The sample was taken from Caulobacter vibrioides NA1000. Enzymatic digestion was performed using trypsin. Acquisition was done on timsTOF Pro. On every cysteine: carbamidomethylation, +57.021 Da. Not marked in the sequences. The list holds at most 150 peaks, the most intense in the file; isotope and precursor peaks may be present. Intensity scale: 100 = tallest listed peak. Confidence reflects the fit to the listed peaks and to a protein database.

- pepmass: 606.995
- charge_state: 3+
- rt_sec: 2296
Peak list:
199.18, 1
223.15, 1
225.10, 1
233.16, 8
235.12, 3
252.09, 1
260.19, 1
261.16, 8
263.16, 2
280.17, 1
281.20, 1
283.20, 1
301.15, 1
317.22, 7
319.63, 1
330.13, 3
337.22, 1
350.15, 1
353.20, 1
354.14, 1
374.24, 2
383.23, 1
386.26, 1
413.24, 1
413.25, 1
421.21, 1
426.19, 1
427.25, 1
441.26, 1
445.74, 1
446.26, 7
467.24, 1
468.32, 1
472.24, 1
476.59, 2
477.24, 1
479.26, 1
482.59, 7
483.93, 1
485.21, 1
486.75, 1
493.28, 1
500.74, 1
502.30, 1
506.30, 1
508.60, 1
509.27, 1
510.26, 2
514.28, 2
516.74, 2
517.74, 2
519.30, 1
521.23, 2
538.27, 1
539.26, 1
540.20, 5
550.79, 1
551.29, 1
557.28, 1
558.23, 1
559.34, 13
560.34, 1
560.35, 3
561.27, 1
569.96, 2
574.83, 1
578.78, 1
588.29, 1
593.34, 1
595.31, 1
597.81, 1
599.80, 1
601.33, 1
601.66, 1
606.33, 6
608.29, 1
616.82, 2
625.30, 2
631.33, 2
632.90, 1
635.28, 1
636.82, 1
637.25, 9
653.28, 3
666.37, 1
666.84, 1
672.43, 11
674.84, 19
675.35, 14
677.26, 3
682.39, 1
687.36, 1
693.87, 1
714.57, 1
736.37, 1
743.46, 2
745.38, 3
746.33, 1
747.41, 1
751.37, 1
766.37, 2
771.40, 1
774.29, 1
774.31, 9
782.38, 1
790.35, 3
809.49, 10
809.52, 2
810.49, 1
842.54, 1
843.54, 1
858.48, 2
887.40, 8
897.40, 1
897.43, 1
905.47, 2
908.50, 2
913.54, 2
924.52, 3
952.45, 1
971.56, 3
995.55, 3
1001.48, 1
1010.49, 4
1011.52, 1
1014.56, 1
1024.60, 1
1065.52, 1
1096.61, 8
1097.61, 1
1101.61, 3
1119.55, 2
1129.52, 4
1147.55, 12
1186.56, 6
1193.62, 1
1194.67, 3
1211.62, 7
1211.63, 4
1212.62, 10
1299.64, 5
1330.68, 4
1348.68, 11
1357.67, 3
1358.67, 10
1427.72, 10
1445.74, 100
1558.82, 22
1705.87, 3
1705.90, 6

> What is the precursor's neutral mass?
It is 1817.963 Da, since (m/z − 1.00728) × 3 gives that value.

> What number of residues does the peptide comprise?
16 residues.

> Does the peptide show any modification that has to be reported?
Modifications to report: none.

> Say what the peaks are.
317.22 y3; 446.26 y4; 559.34 y5; 280.17 y5^2; 672.43 y6; 809.49 y7; 924.52 y8; 995.55 y9; 1211.63 y11; 1348.68 y12; 674.84 y12^2; 1445.74 y13; 482.59 y13^3; 1558.82 y14; 1705.90 y15; 261.16 b2; 374.24 b3; 1010.49 b9; 1147.55 b10; 687.36 b12^2; 1193.62 y11-18; 597.81 y11-17^2; 1330.68 y12-18; 1427.72 y13-18; 233.16 a2; 1119.55 a10; 601.33 precursor-17^3; 235.12 internal PH; 350.15 internal PHD; 493.28 internal HIIE; 637.25 internal PHDTAD; 601.66 precursor-17^3 M+1; 675.35 y12^2 M+1; 810.49 y7 M+1

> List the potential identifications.
LFLPHDTADHIIEGLK
Reliability: very strong